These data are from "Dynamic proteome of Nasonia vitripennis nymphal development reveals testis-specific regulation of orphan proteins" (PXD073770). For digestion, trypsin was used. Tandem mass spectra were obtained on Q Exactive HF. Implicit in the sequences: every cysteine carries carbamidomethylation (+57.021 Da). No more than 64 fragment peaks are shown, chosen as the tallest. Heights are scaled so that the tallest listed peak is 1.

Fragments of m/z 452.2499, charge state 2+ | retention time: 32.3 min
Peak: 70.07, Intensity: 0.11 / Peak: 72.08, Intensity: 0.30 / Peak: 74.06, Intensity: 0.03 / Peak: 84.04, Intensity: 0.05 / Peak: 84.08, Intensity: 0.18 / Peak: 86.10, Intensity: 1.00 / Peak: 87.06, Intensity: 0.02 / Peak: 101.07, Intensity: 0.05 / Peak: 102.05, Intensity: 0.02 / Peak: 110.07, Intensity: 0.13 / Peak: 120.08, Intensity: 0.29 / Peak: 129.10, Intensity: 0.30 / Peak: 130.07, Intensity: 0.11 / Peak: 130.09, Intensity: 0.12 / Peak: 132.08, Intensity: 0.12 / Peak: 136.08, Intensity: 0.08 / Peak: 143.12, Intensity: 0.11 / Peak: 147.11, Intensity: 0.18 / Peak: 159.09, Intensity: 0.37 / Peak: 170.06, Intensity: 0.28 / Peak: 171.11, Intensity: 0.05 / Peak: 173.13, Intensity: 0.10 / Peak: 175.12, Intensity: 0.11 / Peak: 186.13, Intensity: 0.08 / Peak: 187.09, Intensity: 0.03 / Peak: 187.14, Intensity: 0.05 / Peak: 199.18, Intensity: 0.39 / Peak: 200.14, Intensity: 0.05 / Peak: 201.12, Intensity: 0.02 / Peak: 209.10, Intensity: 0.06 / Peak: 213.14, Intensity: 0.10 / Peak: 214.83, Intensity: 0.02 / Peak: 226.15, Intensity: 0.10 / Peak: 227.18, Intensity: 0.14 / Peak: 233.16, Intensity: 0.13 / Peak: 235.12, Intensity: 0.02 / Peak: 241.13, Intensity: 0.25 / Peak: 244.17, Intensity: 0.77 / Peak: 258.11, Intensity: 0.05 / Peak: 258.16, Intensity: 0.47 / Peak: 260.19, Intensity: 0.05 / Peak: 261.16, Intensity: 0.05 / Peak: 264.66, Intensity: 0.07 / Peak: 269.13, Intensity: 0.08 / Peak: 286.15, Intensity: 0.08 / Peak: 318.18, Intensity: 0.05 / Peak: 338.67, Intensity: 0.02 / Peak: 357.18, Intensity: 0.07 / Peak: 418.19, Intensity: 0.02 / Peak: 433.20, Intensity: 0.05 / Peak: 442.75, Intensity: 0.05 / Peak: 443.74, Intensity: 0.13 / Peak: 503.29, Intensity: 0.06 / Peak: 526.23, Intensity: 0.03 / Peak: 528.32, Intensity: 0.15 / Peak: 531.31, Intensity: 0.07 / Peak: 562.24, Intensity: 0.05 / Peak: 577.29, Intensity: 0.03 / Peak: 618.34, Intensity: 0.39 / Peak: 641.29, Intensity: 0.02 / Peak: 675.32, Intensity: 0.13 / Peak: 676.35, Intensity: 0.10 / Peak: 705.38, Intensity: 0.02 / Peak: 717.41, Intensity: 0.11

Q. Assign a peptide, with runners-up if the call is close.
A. WVSTSVPK
ID confidence: near certain, 99%

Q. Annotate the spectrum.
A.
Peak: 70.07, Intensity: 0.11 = immonium P / Peak: 72.08, Intensity: 0.30 = immonium V / Peak: 74.06, Intensity: 0.03 = immonium T / Peak: 84.04, Intensity: 0.05 = unknown / Peak: 84.08, Intensity: 0.18 = immonium K-NH3 / Peak: 86.10, Intensity: 1.00 = unknown / Peak: 87.06, Intensity: 0.02 = unknown / Peak: 101.07, Intensity: 0.05 = unknown / Peak: 102.05, Intensity: 0.02 = unknown / Peak: 110.07, Intensity: 0.13 = unknown / Peak: 120.08, Intensity: 0.29 = unknown / Peak: 129.10, Intensity: 0.30 = y1-H2O / Peak: 130.07, Intensity: 0.11 = unknown / Peak: 130.09, Intensity: 0.12 = y1-NH3 / Peak: 132.08, Intensity: 0.12 = unknown / Peak: 136.08, Intensity: 0.08 = unknown / Peak: 143.12, Intensity: 0.11 = unknown / Peak: 147.11, Intensity: 0.18 = y1 / Peak: 159.09, Intensity: 0.37 = immonium W / Peak: 170.06, Intensity: 0.28 = unknown / Peak: 171.11, Intensity: 0.05 = unknown / Peak: 173.13, Intensity: 0.10 = unknown / Peak: 175.12, Intensity: 0.11 = unknown / Peak: 186.13, Intensity: 0.08 = unknown / Peak: 187.09, Intensity: 0.03 = unknown / Peak: 187.14, Intensity: 0.05 = unknown / Peak: 199.18, Intensity: 0.39 = unknown / Peak: 200.14, Intensity: 0.05 = unknown / Peak: 201.12, Intensity: 0.02 = unknown / Peak: 209.10, Intensity: 0.06 = unknown / Peak: 213.14, Intensity: 0.10 = unknown / Peak: 214.83, Intensity: 0.02 = unknown / Peak: 226.15, Intensity: 0.10 = y2-H2O / Peak: 227.18, Intensity: 0.14 = unknown / Peak: 233.16, Intensity: 0.13 = unknown / Peak: 235.12, Intensity: 0.02 = unknown / Peak: 241.13, Intensity: 0.25 = unknown / Peak: 244.17, Intensity: 0.77 = y2 / Peak: 258.11, Intensity: 0.05 = unknown / Peak: 258.16, Intensity: 0.47 = a2 / Peak: 260.19, Intensity: 0.05 = unknown / Peak: 261.16, Intensity: 0.05 = unknown / Peak: 264.66, Intensity: 0.07 = unknown / Peak: 269.13, Intensity: 0.08 = unknown / Peak: 286.15, Intensity: 0.08 = b2 / Peak: 318.18, Intensity: 0.05 = unknown / Peak: 338.67, Intensity: 0.02 = unknown / Peak: 357.18, Intensity: 0.07 = unknown / Peak: 418.19, Intensity: 0.02 = unknown / Peak: 433.20, Intensity: 0.05 = unknown / Peak: 442.75, Intensity: 0.05 = unknown / Peak: 443.74, Intensity: 0.13 = precursor-NH3++ / Peak: 503.29, Intensity: 0.06 = unknown / Peak: 526.23, Intensity: 0.03 = unknown / Peak: 528.32, Intensity: 0.15 = unknown / Peak: 531.31, Intensity: 0.07 = y5 / Peak: 562.24, Intensity: 0.05 = unknown / Peak: 577.29, Intensity: 0.03 = unknown / Peak: 618.34, Intensity: 0.39 = y6 / Peak: 641.29, Intensity: 0.02 = unknown / Peak: 675.32, Intensity: 0.13 = unknown / Peak: 676.35, Intensity: 0.10 = unknown / Peak: 705.38, Intensity: 0.02 = unknown / Peak: 717.41, Intensity: 0.11 = y7
Further peaks fit a co-eluting peptide: LLIEDGNK, 2+, precursor 451.25. Ions: 227.18 -> b2 | 318.18 -> y3 | 433.20 -> y4 | 562.24 -> y5 | 675.32 -> y6